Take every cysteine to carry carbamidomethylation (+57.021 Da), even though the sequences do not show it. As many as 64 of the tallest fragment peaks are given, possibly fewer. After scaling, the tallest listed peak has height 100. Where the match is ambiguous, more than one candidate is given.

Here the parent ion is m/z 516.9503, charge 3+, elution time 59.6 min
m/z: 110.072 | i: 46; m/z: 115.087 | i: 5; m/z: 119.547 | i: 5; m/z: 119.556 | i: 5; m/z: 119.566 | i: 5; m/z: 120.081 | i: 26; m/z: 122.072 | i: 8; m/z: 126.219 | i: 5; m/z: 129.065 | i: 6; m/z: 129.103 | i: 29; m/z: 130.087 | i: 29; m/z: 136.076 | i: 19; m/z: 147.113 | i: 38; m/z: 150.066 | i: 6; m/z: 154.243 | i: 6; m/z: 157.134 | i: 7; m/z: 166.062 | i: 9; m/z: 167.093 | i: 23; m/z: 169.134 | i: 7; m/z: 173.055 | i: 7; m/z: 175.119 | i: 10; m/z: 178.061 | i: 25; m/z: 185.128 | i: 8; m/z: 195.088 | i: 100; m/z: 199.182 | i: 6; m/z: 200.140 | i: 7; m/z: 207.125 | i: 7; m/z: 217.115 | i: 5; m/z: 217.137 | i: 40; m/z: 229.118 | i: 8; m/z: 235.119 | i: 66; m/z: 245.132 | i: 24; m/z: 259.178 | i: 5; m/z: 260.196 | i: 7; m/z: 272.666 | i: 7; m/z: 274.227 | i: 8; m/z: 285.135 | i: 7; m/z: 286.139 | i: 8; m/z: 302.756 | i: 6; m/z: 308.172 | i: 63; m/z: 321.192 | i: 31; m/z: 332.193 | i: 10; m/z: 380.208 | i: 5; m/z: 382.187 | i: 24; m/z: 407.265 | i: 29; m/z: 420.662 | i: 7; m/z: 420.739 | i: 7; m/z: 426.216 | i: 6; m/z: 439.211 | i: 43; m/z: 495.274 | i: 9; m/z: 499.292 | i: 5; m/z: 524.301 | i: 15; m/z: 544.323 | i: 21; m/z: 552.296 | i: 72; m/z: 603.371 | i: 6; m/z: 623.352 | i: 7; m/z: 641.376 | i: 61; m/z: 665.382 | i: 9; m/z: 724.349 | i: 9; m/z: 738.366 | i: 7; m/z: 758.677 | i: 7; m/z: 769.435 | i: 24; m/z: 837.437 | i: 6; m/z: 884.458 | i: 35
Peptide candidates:
* GHLMLLDGAPHFLK (very strong, 99%)
PTMs: none | Elemental formula: C72H113N19O17S | Calculated mass: 1547.8283 Da | Precursor mass error: +0.5 ppm | Matched intensity: 79% | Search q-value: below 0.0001 | Neutral mass: 1547.829 Da
Labelled peaks: {"110.072": "Imm-H", "120.081": "Imm-F", "129.065": "internal GA", "129.103": "y1-H2O", "130.087": "y1-NH3", "147.113": "y1", "167.093": "a2", "173.055": "internal DG", "195.088": "b2", "207.125": "internal PH-CO", "217.137": "internal LM-CO", "229.118": "internal LD", "235.119": "internal PH", "245.132": "internal LM", "260.196": "y2", "272.666": "y4²⁺", "285.135": "internal HF", "286.139": "internal LDG", "308.172": "b3", "321.192": "y5²⁺", "382.187": "internal PHF", "407.265": "y3", "439.211": "b4", "495.274": "internal HLML", "524.301": "a5", "544.323": "y4", "552.296": "b5", "641.376": "y5", "665.382": "b6", "769.435": "y7", "837.437": "b8", "884.458": "y8"}

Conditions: Sample species: Drosophila melanogaster. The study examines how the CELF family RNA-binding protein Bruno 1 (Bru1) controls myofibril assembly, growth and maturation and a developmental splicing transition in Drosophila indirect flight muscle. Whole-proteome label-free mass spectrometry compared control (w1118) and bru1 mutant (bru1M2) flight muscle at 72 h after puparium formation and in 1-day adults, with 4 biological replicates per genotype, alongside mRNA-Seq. Conditions of this sample: material: flight muscle. Protease for the digest: trypsin. The mass spectrometer used was Q Exactive HF, with HCD as the fragmentation method.